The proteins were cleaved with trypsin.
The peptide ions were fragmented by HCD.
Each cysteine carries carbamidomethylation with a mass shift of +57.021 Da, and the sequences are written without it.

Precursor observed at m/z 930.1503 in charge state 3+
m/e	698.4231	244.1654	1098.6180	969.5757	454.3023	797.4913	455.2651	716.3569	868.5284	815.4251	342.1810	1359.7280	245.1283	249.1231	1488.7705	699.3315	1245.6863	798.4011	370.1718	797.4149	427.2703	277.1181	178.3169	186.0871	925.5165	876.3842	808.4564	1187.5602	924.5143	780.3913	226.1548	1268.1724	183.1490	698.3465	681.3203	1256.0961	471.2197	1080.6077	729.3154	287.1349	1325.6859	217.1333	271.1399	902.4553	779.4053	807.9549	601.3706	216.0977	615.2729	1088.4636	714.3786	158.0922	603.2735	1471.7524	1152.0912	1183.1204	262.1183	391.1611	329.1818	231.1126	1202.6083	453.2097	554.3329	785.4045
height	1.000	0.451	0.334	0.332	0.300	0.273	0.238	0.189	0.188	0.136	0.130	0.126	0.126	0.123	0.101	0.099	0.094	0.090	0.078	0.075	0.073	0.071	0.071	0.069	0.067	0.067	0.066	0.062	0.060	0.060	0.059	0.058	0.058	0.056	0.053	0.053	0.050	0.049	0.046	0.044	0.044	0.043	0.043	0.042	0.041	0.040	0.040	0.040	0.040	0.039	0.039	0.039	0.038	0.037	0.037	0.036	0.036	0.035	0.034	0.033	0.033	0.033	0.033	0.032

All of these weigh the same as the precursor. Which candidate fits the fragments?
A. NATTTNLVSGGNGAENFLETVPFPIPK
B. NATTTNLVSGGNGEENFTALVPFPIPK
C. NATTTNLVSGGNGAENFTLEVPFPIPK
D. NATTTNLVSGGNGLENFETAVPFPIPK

Best fit: D
Counting the matched b and y ions gives 12 for A, 12 for B, 12 for C and 18 for D.

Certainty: 90%
Fragment annotation:
- y2, 244.1654
- y4, 454.3023
- y5, 601.3706
- y6, 698.4231
- y7, 797.4913
- y8, 868.5284
- y9, 969.5757
- y10, 1098.6180
- y11, 1245.6863
- y12, 1359.7280
- y13, 1488.7705
- b2, 186.0871
- b3, 287.1349
- b6, 603.2735
- b7, 716.3569
- b8, 815.4251
- b9, 902.4553
- b13, 1187.5602
- y2-H2O, 226.1548
- y10-H2O, 1080.6077
- y13-NH3, 1471.7524
- b4-H2O, 370.1718
- b5-H2O, 471.2197
- b7-H2O, 698.3465
- b7-NH3, 699.3315
- b8-H2O, 797.4149
- b8-NH3, 798.4011
- a2, 158.0922
- TN internal, 216.0977
- PF-CO internal, 217.1333
- PF internal, 245.1283
- FE-CO internal, 249.1231
- NF internal, 262.1183
- FE internal, 277.1181
- TNL internal, 329.1818
- PFP internal, 342.1810
- ENF internal, 391.1611
- PFPI internal, 455.2651